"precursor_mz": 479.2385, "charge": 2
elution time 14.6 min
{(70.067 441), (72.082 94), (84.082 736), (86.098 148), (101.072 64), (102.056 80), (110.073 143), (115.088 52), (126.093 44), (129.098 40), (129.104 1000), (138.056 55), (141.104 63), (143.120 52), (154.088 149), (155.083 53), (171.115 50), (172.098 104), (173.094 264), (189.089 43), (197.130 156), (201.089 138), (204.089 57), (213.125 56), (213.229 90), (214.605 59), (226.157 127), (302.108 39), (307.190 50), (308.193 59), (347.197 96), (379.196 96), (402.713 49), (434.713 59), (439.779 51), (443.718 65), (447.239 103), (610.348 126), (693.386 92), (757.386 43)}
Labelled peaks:
610.348 y6+
757.386 y7+
379.196 y7++
443.718 y8++
201.089 b2+
171.115 y2-H2O+
693.386 y7-CH4SO+
347.197 y7-CH4SO++
434.713 y8-H2O++
173.094 a2+
447.239 parent-CH4SO++
86.098 L/I immonium
102.056 E immonium
110.073 H immonium
Match: AEM(ox)GARHGL [probable]
Modified residues: oxidation on M3
Molecular formula: C38H64N14O13S
Theoretical neutral mass: 956.4498 Da
Bond coverage: 3 of 8
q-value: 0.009
From protein: Valine--tRNA ligase, mitochondrial (VARS2, Q5ST30)
Observed mass: 956.462 Da

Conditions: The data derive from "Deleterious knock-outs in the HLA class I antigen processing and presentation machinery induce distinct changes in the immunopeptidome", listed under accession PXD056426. Sampled organism(s): Homo sapiens. Sample details: strain: HAP1; material: cultured cells; extract: HLA class I immunopeptides (W6/32 immunoprecipitation). Proteolytic digestion was not part of the sample preparation. Instrument: Q Exactive HF; fragmentation: HCD.